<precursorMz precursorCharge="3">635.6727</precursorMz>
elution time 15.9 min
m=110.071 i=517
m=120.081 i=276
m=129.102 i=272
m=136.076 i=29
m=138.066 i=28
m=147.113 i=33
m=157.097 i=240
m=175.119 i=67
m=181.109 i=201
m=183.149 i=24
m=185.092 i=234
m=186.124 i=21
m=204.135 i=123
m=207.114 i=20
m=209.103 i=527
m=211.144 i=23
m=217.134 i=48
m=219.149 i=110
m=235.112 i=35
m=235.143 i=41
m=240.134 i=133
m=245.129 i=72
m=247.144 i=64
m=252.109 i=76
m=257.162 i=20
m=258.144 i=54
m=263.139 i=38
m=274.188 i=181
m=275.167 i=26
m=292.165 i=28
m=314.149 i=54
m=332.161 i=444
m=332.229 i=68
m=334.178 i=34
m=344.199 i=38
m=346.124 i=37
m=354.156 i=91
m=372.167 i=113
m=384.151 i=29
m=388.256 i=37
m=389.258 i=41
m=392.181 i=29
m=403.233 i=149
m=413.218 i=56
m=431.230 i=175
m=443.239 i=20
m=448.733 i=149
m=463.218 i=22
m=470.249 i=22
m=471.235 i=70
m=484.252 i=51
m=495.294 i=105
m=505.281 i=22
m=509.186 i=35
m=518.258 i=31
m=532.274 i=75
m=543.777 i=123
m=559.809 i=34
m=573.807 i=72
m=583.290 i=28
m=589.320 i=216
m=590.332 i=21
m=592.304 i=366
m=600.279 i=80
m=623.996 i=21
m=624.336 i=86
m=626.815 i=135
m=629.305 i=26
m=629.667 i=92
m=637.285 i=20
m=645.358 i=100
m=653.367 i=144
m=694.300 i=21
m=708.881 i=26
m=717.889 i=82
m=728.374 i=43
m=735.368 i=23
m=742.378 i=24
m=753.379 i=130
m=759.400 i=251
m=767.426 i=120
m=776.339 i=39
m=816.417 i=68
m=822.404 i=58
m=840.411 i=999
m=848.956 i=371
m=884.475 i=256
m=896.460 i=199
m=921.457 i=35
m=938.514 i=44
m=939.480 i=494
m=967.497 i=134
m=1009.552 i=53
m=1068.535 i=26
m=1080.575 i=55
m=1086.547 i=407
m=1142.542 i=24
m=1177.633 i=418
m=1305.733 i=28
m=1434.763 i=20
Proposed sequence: HAYVEKPLAHNIEEVR [very high, 99%]
Mods: none
Molecular formula: C85H133N25O25
Theoretical neutral mass: 1903.9904 Da
Error: +3.1 ppm
Intensity explained: 49%
Residues the ladder does not order: none
Fragment assignments:
b2 209.103
immonium H 110.071
y10 1177.633
y14++ 848.956
y15++ 884.475
y6 759.400
y10++ 589.320
a2 181.109
y7 896.460
y2 274.188
y7++ 448.733
y3 403.233
y11++ 653.367
y8 967.497
int(EK-H2O) 240.134
y13++ 767.426
b3 372.167
y5 645.358
precursor-H2O+++ 629.667
b3-H2O 354.156
y12++ 717.889
b5 600.279
int(HN) 252.109
y4 532.274
b10++ 573.807
b4 471.235
b14++ 816.417
y1 175.119
b7++ 413.218
y9 1080.575
int(EK) 258.144
b9 1009.552
y8++ 484.252
b8 938.514
b6 728.374
int(YV-CO) 235.143
int(YV) 263.139
int(AYV) 334.178
immonium Y 136.076
int(YVE) 392.181
y11 1305.733
y12-H2O++ 708.881
y6-NH3 742.378
int(PL-CO) 183.149
int(PL) 211.144
int(AYVE) 463.218
b9++ 505.281
y2-NH3 257.162
a4 443.239
y12 1434.763
Looks chimeric with: SPFVSEEYKGK/2 at m/z 635.82, with y1 147.113, b2 185.092, y2 204.135, b3 332.161, y3 332.229, b4 431.230, y4 495.294, b5 518.258, y5 624.336, y6 753.379, y7 840.411, y8 939.480, y9 1086.547

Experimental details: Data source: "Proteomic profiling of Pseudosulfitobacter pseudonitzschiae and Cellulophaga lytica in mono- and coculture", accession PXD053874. The study's record names Cellulophaga lytica and Pseudosulfitobacter pseudonitzschiae. The sample: material: cells from agar colonies; medium: RMAR agar (1.2% agar). The digestion used trypsin. The measurements used Orbitrap Exploris 480 as the mass spectrometer and HCD for fragmentation.